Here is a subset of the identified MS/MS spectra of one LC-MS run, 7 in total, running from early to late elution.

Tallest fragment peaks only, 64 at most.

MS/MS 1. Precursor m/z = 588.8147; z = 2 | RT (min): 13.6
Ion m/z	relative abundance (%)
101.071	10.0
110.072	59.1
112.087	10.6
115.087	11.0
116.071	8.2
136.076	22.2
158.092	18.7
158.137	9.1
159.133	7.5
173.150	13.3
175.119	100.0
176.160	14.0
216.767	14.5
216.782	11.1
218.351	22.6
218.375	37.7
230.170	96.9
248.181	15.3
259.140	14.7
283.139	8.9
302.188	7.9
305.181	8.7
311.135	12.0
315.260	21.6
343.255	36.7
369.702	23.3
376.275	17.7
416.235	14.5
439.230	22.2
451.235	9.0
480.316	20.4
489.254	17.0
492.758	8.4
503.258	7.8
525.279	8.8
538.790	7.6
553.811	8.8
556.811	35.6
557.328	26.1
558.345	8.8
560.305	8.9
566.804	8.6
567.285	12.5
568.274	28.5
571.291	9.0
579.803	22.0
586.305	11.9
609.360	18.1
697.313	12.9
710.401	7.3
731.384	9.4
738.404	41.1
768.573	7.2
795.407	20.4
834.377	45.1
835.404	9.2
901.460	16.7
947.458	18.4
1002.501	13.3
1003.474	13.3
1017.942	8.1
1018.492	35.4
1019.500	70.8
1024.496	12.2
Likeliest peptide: [+229.1629]-LHEEYTR
Confidence: 99%
Runners-up: -
Mods: a TMT 6/10/11-plex tag on the N-terminus; Formula: C49[13C]4H82N13[15N]O16; Cleavages seen: 6 of 6; Protein's organism: Rattus norvegicus; Precursor neutral mass: 1175.615 Da; Order not fixed by the main ion series: none
Peaks accounted for:
175.119 → y1
230.170 → whole tag
110.072 → imm(H)
834.377 → y6
738.404 → b4
343.255 → b1
568.274 → y4
369.702 → b4++
136.076 → imm(Y)
439.230 → y3
579.803 → prec-H2O++
315.260 → a1
480.316 → b2
158.092 → y1-NH3
609.360 → b3
901.460 → b5
259.140 → y2-NH3
1002.501 → b6
697.313 → y5
112.087 → imm(R-NH3)
451.235 → b5++
492.758 → b6-H2O++
710.401 → a4

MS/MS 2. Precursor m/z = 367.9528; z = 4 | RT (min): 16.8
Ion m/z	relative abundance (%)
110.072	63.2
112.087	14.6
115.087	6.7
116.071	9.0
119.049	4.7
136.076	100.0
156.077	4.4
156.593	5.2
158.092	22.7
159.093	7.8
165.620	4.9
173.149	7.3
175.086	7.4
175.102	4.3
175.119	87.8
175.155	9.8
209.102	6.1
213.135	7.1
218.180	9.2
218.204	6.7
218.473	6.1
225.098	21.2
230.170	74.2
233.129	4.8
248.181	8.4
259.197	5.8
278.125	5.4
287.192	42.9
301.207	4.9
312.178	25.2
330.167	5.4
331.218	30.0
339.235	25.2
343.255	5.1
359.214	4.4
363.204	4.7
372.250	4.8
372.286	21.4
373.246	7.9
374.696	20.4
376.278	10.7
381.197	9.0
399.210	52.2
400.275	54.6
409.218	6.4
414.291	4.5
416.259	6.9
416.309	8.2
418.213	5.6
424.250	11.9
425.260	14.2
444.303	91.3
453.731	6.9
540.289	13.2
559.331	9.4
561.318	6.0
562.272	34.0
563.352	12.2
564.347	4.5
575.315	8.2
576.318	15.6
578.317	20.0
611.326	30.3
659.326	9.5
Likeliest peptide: [+229.1629]-GLYASHADLHR
Confidence: 99%
Runners-up: -
Mods: a TMT 6/10/11-plex tag on the N-terminus; Formula: C62[13C]4H102N19[15N]O18; Cleavages seen: 10 of 10; Precursor neutral mass: 1467.782 Da; Order not fixed by the main ion series: none
Peaks accounted for:
136.076 → imm(Y)
175.119 → y1
230.170 → whole tag
110.072 → imm(H)
400.275 → b2
287.192 → b1
611.326 → y5
312.178 → y2
158.092 → y1-NH3
225.098 → int SH
374.696 → y6++
112.087 → imm(R-NH3)
425.260 → y3
540.289 → y4
213.135 → y3++
453.731 → y8++
209.102 → int HA
259.197 → a1
418.213 → y7++
156.593 → y2++

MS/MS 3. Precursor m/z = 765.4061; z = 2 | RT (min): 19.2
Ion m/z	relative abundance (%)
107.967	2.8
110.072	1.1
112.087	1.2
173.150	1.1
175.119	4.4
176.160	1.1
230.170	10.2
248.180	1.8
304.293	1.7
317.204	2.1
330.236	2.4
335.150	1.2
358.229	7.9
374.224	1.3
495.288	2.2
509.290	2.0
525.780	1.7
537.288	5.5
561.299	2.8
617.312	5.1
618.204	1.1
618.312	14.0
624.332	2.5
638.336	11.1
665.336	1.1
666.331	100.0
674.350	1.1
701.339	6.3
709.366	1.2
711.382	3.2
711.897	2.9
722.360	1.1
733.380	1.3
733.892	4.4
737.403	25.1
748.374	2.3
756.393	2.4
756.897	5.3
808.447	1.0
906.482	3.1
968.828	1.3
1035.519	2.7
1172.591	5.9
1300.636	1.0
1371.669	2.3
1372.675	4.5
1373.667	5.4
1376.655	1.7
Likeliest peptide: [+229.1629]-QHEALNQAFSR
Confidence: 99%
Runners-up: -
Mods: a TMT 6/10/11-plex tag on the N-terminus; Formula: C63[13C]4H105N20[15N]O20; Cleavages seen: 7 of 10; Protein's organism: Rattus norvegicus; Precursor neutral mass: 1528.798 Da; Order not fixed by the main ion series: A4-L5, N6-Q7, F9-S10
Peaks accounted for:
230.170 → whole tag
358.229 → b1
1172.591 → y10
756.897 → prec-NH3++
175.119 → y1
906.482 → y8
561.299 → b8++
1035.519 → y9
624.332 → b3
756.393 → prec-H2O++
330.236 → a1
495.288 → b2
525.780 → b7++
112.087 → imm(R-NH3)
722.360 → y6
110.072 → imm(H)
808.447 → b5

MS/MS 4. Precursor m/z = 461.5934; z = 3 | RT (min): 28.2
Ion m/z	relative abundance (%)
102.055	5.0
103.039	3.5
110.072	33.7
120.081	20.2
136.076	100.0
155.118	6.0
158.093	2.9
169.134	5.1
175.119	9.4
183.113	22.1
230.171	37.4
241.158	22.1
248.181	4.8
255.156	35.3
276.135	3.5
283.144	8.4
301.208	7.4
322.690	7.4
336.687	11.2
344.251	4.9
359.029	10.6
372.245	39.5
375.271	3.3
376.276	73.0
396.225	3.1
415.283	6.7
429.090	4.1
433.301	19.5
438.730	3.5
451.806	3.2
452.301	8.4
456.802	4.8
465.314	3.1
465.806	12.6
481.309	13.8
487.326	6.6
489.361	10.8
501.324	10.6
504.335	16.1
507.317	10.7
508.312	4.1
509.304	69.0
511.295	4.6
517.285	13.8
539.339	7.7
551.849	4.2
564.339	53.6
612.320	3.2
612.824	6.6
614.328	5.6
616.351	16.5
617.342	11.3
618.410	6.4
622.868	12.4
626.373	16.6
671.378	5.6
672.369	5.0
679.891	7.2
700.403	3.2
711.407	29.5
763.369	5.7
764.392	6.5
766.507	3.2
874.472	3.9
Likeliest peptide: [+229.1629]-AAHYFGMK[+229.1629]
Confidence: 99%
Runners-up: -
Mods: a TMT 6/10/11-plex tag on the N-terminus and a TMT 6/10/11-plex tag on K8; Formula: C59[13C]8H101N13[15N]2O14S; Cleavages seen: 7 of 7; Protein's organism: Rattus norvegicus; Precursor neutral mass: 1381.758 Da; Order not fixed by the main ion series: none
Peaks accounted for:
136.076 → imm(Y)
376.276 → y1
509.304 → b3
564.339 → y3
372.245 → b2
230.171 → whole tag
255.156 → b3++
110.072 → imm(H)
711.407 → y4
120.081 → imm(F)
481.309 → a3
336.687 → b4++
507.317 → y2
301.208 → b1
672.369 → b4
344.251 → a2
874.472 → y5
438.730 → b6++

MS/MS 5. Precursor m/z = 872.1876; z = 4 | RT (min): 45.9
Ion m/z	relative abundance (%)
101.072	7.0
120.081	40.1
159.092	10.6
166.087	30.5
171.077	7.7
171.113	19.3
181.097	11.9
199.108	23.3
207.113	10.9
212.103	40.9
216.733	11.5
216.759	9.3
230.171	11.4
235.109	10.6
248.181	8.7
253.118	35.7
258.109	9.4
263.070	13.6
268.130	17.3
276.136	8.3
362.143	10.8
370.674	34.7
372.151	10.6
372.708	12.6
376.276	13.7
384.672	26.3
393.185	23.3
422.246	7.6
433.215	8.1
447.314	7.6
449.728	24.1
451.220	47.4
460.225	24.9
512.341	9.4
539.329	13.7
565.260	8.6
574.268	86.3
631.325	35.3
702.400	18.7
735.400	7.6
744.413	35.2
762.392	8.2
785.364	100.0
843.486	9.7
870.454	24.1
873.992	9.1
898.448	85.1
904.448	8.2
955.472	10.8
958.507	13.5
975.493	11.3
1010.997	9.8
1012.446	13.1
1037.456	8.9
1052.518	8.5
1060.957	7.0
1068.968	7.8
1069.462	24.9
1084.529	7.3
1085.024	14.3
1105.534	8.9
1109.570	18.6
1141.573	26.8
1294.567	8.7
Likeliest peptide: [+229.1629]-SGDAAIVDM[+15.9949]VPGK[+229.1629]PM[+15.9949]C[+57.0215]VESFSDYPPLGR
Confidence: 90%
Runners-up: -
Mods: a TMT 6/10/11-plex tag on the N-terminus, oxidation on M9, a TMT 6/10/11-plex tag on K13, oxidation on M15 and carbamidomethylation on C16; Formula: C146[13C]8H243N35[15N]2O48S3; Cleavages seen: 9 of 27; Precursor neutral mass: 3484.721 Da; Order not fixed by the main ion series: S1-A5, P11-F20, S21-D22, P24-R28
Peaks accounted for:
120.081 → imm(F)
631.325 → b5
744.413 → b6
1141.573 → y18++
702.400 → y6
1109.570 → y18-CH4SO++
1085.024 → y17-NH3++ iso1
539.329 → y5
958.507 → b8
230.171 → whole tag
843.486 → b7
1105.534 → b9
904.448 → y8
1084.529 → y17-NH3++

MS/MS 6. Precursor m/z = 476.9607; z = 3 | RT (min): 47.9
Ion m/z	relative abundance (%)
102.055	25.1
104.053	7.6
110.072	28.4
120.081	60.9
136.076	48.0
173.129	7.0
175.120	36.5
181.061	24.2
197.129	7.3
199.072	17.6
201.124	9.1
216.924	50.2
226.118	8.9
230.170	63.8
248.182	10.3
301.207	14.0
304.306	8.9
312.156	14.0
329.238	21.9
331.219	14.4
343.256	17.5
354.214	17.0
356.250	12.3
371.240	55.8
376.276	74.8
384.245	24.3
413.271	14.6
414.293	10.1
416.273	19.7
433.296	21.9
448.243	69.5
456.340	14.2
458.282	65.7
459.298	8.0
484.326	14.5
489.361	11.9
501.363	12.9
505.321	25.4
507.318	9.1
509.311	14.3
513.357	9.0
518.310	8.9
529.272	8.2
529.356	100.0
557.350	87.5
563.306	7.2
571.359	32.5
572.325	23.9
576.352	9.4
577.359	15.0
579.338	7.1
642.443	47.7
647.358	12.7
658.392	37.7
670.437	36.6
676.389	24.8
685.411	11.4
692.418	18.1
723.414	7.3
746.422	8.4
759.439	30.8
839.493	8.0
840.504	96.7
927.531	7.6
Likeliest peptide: [+229.1629]-IDVLTSSLPVR
Confidence: 99%
Runners-up: -
Mods: a TMT 6/10/11-plex tag on the N-terminus; Formula: C61[13C]4H114N15[15N]O19; Cleavages seen: 9 of 10; Precursor neutral mass: 1427.860 Da; Order not fixed by the main ion series: P9-V10
Peaks accounted for:
529.356 → a3
840.504 → b6-H2O
557.350 → b3
458.282 → b2
230.170 → whole tag
371.240 → y3
642.443 → a4
658.392 → y6
670.437 → b4
175.120 → y1
571.359 → y5
759.439 → y7
343.256 → b1
354.214 → y3-NH3
484.326 → y4
927.531 → b7-H2O

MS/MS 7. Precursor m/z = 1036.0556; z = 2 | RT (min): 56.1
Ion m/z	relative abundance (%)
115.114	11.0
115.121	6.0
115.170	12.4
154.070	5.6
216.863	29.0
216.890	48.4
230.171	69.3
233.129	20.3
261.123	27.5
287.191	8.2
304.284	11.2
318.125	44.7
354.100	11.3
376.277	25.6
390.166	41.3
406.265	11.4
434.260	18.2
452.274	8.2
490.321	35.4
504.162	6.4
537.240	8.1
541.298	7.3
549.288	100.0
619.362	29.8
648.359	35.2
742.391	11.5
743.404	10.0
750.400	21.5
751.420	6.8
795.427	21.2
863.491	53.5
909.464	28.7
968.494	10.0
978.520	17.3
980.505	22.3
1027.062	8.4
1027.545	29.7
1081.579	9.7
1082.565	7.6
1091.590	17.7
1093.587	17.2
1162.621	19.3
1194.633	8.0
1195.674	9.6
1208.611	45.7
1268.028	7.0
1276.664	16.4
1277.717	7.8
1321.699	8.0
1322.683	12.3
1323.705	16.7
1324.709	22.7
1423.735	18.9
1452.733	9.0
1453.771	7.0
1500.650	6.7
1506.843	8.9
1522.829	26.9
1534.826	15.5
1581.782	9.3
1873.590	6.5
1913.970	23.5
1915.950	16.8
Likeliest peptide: [+229.1629]-GFDVFNALDLMENK[+229.1629]
Confidence: 99%
Runners-up: -
Mods: a TMT 6/10/11-plex tag on the N-terminus and a TMT 6/10/11-plex tag on K14; Formula: C88[13C]8H149N19[15N]2O27S; Cleavages seen: 13 of 13; Precursor neutral mass: 2070.097 Da; Order not fixed by the main ion series: none
Peaks accounted for:
549.288 → b3
230.171 → whole tag
863.491 → y5
1208.611 → b9
490.321 → y2
648.359 → b4
619.362 → y3
1027.545 → prec-NH3++
909.464 → b6
1522.829 → y11
376.277 → y1
980.505 → b7
750.400 → y4
795.427 → b5
1162.621 → y8
1423.735 → y10
434.260 → b2
1091.590 → y7
978.520 → y6
1093.587 → b8
1276.664 → y9
406.265 → a2
1581.782 → b12
1452.733 → b11
1027.062 → prec-H2O++
287.191 → b1
1321.699 → b10

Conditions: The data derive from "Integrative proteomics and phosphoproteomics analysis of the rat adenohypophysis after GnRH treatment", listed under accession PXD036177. The sample comes from Rattus norvegicus. Sample conditions: material: adenohypophysis; multiplexed conditions: negative control and GnRH (gonadorelin) treated. Digested with trypsin. Fragment spectra were generated by HCD and measured on Q Exactive HF.